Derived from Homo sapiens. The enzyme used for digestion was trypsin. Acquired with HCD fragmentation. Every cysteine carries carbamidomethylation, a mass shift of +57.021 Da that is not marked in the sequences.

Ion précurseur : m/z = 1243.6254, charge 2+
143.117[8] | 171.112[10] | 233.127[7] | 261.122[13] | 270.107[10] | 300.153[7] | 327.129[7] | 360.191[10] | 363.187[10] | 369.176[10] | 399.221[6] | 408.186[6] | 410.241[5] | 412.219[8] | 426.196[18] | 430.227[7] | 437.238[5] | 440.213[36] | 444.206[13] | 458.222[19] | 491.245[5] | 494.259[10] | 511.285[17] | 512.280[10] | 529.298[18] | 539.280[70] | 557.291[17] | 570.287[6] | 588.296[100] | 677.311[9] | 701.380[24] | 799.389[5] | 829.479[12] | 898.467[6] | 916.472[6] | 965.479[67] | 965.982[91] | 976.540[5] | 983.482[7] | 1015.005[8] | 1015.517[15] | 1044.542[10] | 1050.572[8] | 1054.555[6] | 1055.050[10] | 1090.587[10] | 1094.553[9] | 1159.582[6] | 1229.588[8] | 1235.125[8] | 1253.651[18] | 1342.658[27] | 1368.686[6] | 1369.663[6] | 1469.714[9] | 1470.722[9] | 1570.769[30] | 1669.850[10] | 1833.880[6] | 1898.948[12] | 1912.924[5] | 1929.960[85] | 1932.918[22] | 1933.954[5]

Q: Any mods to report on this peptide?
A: No modification to report.

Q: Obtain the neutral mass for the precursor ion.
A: 2485.236 Da = 2 × (m/z − 1.00728).

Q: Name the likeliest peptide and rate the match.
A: GIEGTVPYVTTDYNFKLPGASEK [99%]

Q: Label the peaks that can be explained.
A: 143.117 is a2 | 171.112 is b2 | 233.127 is internal-PY-CO | 261.122 is internal-PY | 300.153 is b3 | 360.191 is internal-VPY | 363.187 is y3 | 430.227 is a5 | 440.213 is b5-H2O | 458.222 is b5 | 491.245 is y5 | 529.298 is a6 | 539.280 is b6-H2O | 557.291 is b6 | 570.287 is y6-H2O | 588.296 is y6 | 677.311 is internal-PYVTTD | 701.380 is y7 | 799.389 is b8-H2O | 829.479 is y8 | 898.467 is b9-H2O | 916.472 is b9 | 965.479 is y17^2+ | 965.982 is y17^2+ 13C | 976.540 is y9 | 1015.005 is y18^2+ | 1090.587 is y10 | 1253.651 is y11 | 1368.686 is y12 | 1469.714 is y13 | 1470.722 is y13 13C | 1570.769 is y14 | 1669.850 is y15 | 1898.948 is b17 | 1912.924 is y17-NH3 | 1929.960 is y17

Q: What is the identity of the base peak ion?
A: m/z 588.296, ion y6, the last 6 residues (PGASEK), charge 1+.

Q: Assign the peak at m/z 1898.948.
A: m/z 1898.948 is due to b17, that is, the first 17 residues (GIEGTVPYVTTDYNFKL), charge 1+.

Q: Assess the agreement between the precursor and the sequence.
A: That is an error of -0.6 ppm, since the calculated m/z is 1243.6261.

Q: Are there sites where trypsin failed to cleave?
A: Cleavage was missed after K16, for a total of 1.